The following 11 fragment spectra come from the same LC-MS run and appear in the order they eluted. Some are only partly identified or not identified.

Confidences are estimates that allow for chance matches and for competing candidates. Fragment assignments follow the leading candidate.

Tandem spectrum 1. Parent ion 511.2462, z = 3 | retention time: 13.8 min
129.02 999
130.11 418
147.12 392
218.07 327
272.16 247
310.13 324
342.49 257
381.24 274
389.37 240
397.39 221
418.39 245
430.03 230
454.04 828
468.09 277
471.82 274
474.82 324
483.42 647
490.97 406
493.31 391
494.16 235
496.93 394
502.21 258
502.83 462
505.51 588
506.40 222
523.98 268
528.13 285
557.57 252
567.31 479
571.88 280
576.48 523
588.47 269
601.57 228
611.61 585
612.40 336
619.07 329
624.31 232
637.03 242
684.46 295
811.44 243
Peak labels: [(147.12, "y1+ +K"), (218.07, "y2+ +A"), (418.39, "y4+ +SL"), (342.49, "y6++ +HQ"), (811.44, "y7+ +Q"), (483.42, "y9++ +GP"), (576.48, "y11++ +AD"), (611.61, "y12++ +A"), (454.04, "y13+++ +H"), (310.13, "b2+ +[+43.0058]-EH"), (381.24, "b3+ +A"), (567.31, "b5+ +AD"), (624.31, "b6+ +G"), (557.57, "b10++"), (601.57, "b11++ +S"), (397.39, "y7-H2O++"), (684.46, "b13-H2O++"), (505.51, "prec-H2O+++")]
Candidates: {"[+43.0058]-EHAADGPQHQSLAK": 0.80, "anything else": 0.20}

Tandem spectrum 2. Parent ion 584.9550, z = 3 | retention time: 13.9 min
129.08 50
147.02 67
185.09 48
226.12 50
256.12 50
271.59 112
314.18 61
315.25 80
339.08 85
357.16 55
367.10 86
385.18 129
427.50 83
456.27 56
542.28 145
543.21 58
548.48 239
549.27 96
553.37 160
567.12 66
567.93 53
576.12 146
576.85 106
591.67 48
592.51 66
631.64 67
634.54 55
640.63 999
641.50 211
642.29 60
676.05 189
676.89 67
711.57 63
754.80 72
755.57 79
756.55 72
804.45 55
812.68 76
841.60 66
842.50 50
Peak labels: [(315.25, "y3+ +PAK"), (548.48, "y11++"), (640.63, "y13++ +PS"), (427.50, "y13+++"), (676.05, "y14++ +A"), (314.18, "b3-H2O+"), (385.18, "b4-H2O+"), (553.37, "b6-H2O+"), (542.28, "y17+++ or y6-H2O+")]
Candidates: {"EN[+0.9840]SAAPSPGRPQSASPAK": 0.85, "anything else": 0.15}
Chemical formula: C72H117N23O28 | Theoretical neutral mass: 1751.8438 Da | Share of listed intensity explained: 48% | Protein match: Paralemmin-1 (Palm, Q9Z0P4) | Residues: 110-127

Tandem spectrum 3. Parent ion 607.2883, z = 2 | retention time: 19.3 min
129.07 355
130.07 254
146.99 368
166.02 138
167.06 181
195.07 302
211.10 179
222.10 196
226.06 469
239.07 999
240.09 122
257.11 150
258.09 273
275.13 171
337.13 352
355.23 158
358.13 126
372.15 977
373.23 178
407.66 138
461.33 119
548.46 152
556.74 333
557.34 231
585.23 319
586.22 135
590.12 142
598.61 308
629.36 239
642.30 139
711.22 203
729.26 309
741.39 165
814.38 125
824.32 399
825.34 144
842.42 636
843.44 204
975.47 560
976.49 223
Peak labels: none made
Candidates: not identified

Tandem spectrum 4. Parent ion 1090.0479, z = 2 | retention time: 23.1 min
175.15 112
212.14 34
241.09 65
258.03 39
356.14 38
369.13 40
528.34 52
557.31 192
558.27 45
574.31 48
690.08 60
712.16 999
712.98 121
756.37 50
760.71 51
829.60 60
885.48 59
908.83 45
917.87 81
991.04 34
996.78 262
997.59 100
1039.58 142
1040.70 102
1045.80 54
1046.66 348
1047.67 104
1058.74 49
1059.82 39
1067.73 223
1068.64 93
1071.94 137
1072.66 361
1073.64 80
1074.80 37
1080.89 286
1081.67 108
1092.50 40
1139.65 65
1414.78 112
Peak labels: [(175.15, "y1+ +R"), (574.31, "y5+"), (829.60, "y8+ +GPT"), (1039.58, "y10+ +PL"), (712.16, "y14++"), (917.87, "y19++"), (996.78, "y21++ +GT"), (756.37, "b9+"), (1139.65, "b13+"), (557.31, "y5-NH3+"), (760.71, "y15-H2O++"), (1080.89, "prec-H2O++"), (558.27, "y5-NH3+ isotope"), (1040.70, "y10+ isotope")]
Candidates: {"GEGTPAAGDGLGRPLGPTPSQSR as its M+1 isotope": 0.90}
Chemical formula: C90H148N30O33 | Theoretical neutral mass: 2177.0825 Da | Share of listed intensity explained: 50% | Protein match: Solute carrier family 12 member 2 (Slc12a2, P55012) | Residues: 55-77

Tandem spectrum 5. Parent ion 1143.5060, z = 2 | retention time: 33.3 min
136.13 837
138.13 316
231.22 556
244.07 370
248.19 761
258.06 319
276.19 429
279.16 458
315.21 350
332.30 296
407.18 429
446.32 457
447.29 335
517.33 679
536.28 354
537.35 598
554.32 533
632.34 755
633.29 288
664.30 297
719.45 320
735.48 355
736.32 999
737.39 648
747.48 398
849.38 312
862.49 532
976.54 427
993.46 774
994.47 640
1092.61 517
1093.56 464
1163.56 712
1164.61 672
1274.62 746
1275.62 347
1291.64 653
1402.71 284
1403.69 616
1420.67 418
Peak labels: [(332.30, "y3+ +NAK"), (446.32, "y4+ +N"), (517.33, "y5+ +A"), (632.34, "y6+ +D"), (747.48, "y7+ +D"), (862.49, "y8+ +D"), (993.46, "y9+ +M"), (1092.61, "y10+ +V"), (1163.56, "y11+ +A"), (1291.64, "y12+ +Q"), (1420.67, "y13+ +Q[+0.9840]"), (276.19, "b2+ +QF"), (554.32, "b4+ +YD"), (1402.71, "y13-H2O+"), (536.28, "b4-H2O+"), (664.30, "b5-H2O+"), (736.32, "b6-NH3+"), (248.19, "a2+"), (136.13, "imm. Y"), (633.29, "y6+ isotope")]
Candidates: {"QFYDQALQ[+0.9840]QAVMDDDANNAK": 0.60, "QFYDQALQQ[+0.9840]AVMDDDANNAK": 0.20, "QFYDQALQQAVMDDDANNAK as its M+1 isotope": 0.20}
Protein match: CD81 antigen (Cd81, P35762) | Residues: 125-144

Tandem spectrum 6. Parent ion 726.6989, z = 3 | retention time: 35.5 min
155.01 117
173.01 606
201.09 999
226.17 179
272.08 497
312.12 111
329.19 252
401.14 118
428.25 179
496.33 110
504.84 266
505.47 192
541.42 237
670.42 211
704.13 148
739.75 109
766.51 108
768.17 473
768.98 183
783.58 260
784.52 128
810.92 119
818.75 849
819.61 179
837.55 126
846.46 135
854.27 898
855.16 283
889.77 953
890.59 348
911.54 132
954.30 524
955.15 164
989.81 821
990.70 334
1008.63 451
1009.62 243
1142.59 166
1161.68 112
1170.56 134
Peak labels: none made
Candidates: not identified

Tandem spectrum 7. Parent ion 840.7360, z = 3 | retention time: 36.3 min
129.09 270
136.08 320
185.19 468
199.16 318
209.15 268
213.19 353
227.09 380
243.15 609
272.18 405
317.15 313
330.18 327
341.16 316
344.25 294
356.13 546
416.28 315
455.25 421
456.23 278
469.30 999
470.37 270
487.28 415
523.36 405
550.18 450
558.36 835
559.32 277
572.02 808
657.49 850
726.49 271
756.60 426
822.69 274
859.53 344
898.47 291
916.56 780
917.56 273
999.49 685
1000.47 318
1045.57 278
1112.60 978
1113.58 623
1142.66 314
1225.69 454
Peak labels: [(317.15, "y3+ +AAR"), (416.28, "y4+ +V"), (487.28, "y5+ +A"), (558.36, "y6+ +A"), (657.49, "y7+ +V"), (756.60, "y8+ +V"), (859.53, "y9+ +C"), (916.56, "y10+ +G"), (1045.57, "y11+ +E"), (523.36, "y11++"), (1142.66, "y12+ +P"), (572.02, "y12++"), (129.09, "b2+ +GA"), (469.30, "y5-H2O+"), (898.47, "y10-H2O+"), (822.69, "b18-H2O++"), (559.32, "y6+ isotope"), (917.56, "y10+ isotope")]
Candidates: {"GAASSTDSLDTLSN[+0.9840]GPEGCVVAAVAAR": 0.70, "anything else": 0.30}

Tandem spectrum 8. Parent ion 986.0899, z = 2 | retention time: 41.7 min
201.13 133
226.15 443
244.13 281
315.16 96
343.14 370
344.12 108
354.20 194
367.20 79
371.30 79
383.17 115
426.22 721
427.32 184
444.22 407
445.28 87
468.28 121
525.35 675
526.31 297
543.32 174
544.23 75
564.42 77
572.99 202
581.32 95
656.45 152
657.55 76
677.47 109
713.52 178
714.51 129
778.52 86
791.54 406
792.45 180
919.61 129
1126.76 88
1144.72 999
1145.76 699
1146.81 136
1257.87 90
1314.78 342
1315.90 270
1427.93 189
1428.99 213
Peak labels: none made
Candidates: no reliable match

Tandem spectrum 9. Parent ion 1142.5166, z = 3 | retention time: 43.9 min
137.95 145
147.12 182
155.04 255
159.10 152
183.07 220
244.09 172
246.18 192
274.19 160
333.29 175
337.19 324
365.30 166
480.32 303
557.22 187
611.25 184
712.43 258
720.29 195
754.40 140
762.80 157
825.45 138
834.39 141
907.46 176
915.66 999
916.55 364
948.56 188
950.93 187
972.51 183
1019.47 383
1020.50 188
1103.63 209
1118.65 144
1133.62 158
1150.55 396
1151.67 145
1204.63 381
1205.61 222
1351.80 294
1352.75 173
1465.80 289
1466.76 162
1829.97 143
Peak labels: [(147.12, "y1+ +K"), (333.29, "y3+ +GE"), (480.32, "y4+ +F"), (611.25, "y5+ +M"), (712.43, "y6+ +T"), (825.45, "y7+ +L"), (972.51, "y8+ +F"), (1103.63, "y9+ +M"), (1204.63, "y10+ +T"), (1351.80, "y11+ +F"), (1465.80, "y12+ +N"), (1829.97, "y16+"), (915.66, "y16++"), (950.93, "y17++ +A"), (557.22, "b5+"), (720.29, "b6+ +Y"), (948.56, "b8+ +LD"), (1019.47, "b9+ +A"), (1150.55, "b10+ +M"), (1133.62, "b10-NH3+"), (1020.50, "b9+ isotope"), (1151.67, "b10+ isotope"), (1205.61, "y10+ isotope"), (1352.75, "y11+ isotope"), (1466.76, "y12+ isotope")]
Candidates: {"NPTDEYLDAMMNEAPGPINFTMFLTMFGEK as its M+1 isotope": 0.80, "NPTDEYLEGMMNEAPGPINFTMFLTMFGEK as its M+1 isotope": 0.05}

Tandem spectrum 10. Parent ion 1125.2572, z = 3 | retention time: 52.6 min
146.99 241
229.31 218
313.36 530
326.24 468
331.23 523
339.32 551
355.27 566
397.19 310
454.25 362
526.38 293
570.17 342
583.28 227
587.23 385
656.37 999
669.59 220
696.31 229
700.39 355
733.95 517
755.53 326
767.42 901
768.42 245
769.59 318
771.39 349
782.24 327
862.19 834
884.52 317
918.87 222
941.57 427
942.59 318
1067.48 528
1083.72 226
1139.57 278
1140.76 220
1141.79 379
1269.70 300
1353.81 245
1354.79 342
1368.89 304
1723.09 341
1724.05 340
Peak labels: [(146.99, "y1+ +K"), (331.23, "y3+ +AL"), (656.37, "y6+ +PEV"), (755.53, "y7+ +V"), (884.52, "y8+ +E"), (941.57, "y9+ +G"), (1269.70, "y12+ +EAQ"), (1368.89, "y13+ +V"), (862.19, "y17++"), (918.87, "y18++ +L"), (526.38, "b5+"), (696.31, "b7+ +VA"), (767.42, "b8+ +A"), (1139.57, "b12+"), (1353.81, "b14+ +VD"), (769.59, "b16++ +LA"), (313.36, "b6++ or y3-H2O+"), (768.42, "b8+ isotope"), (942.59, "y9+ isotope")]
Candidates: {"VPTLDVAAPSMGVDLALPGAEVEAQGEVPEVALK as its M+1 isotope": 0.90}
Chemical formula: C149H246N36O50S | Theoretical neutral mass: 3371.7534 Da | Share of listed intensity explained: 51% | Protein match: Periaxin (Prx, O55103) | Residues: 323-356

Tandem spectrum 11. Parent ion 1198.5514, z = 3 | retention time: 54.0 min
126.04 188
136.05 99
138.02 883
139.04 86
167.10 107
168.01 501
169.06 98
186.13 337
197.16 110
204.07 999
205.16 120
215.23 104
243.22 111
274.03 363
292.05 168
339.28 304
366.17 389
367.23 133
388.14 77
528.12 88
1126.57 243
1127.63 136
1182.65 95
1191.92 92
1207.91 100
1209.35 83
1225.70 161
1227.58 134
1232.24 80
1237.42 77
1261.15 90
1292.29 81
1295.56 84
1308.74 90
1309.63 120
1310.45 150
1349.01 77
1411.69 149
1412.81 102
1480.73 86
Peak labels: [(1126.57, "y9+"), (1225.70, "y10+ +V"), (1411.69, "y11+ +W"), (1295.56, "y21++"), (1480.73, "y25++"), (243.22, "b2+ +EI"), (388.14, "b3-H2O+"), (215.23, "a2+"), (136.05, "imm. Y"), (1127.63, "y9+ isotope"), (1412.81, "y11+ isotope")]
Candidates: {"EIYGAVGSQVTLHCSFWSSEWVSDDISFTWR as its M+1 isotope": 0.45, "EIYGAVGSQ[+0.9840]VTLHCSFWSSEWVSDDISFTWR": 0.05, "anything else": 0.50}

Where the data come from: Source organism: Mus musculus. Sample details: strain: C57BL/6J; material: sciatic nerve myelin fraction (pooled nerves); extract: myelin isolated by sucrose gradient ultracentrifugation. Protease for the digest: trypsin. Instrument: Orbitrap Fusion Lumos (fragmentation by HCD). MS2 resolution: low (0.5 m/z tolerance).